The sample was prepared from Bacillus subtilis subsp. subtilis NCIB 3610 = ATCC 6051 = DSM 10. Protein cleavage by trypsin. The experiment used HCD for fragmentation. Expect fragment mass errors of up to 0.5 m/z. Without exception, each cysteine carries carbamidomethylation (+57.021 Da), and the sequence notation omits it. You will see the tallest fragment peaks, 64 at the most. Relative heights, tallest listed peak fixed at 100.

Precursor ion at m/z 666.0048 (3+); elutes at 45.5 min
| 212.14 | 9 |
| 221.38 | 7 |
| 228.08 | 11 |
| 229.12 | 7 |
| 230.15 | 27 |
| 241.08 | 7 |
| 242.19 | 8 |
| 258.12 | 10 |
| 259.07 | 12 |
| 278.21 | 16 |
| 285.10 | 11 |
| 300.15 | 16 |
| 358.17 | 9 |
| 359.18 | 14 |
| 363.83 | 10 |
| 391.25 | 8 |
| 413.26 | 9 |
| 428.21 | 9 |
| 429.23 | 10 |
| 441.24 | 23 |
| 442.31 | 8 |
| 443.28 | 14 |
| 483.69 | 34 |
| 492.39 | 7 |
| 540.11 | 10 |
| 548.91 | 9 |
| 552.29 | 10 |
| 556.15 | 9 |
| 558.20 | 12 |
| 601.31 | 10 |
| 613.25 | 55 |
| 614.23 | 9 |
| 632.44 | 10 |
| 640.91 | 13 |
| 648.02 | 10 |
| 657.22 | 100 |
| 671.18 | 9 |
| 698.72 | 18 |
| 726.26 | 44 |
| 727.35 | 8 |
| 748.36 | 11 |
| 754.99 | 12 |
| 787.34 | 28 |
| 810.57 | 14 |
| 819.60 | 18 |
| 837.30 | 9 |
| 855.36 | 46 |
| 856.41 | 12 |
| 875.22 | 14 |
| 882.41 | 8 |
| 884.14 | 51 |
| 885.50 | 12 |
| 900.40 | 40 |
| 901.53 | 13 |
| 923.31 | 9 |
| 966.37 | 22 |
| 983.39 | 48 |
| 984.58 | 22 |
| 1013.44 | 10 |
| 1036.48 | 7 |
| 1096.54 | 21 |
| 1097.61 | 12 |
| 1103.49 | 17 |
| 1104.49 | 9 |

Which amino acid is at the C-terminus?
Glutamate, written E.

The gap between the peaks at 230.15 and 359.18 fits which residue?
Peak-to-peak difference 129.03; matches glutamate (E), residue mass 129.04.

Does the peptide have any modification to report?
Negative.

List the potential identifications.
1) TKEEIDALIQELGDRHE	near certain

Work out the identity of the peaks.
- 212.14: b2-18
- 221.38: y3^2+
- 230.15: b2
- 285.10: y2
- 359.18: b3
- 363.83: y6^2+
- 441.24: y3
- 442.31: y3 M+1
- 492.39: y8^2+
- 548.91: y9^2+
- 556.15: y4
- 601.31: b5
- 613.25: y5
- 614.23: y5 M+1
- 640.91: y11^2+
- 726.26: y6
- 727.35: y6 M+1
- 754.99: y13^2+
- 787.34: b7
- 819.60: y14^2+
- 855.36: y7
- 882.41: b8-18
- 884.14: y15^2+
- 900.40: b8
- 901.53: b8 M+1
- 966.37: y8-17
- 983.39: y8
- 984.58: y8 M+1
- 1013.44: b9
- 1096.54: y9
- 1097.61: y9 M+1

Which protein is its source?
Probable glycine dehydrogenase (decarboxylating) subunit 1 (gcvPA, P54376), residues 432 to 448.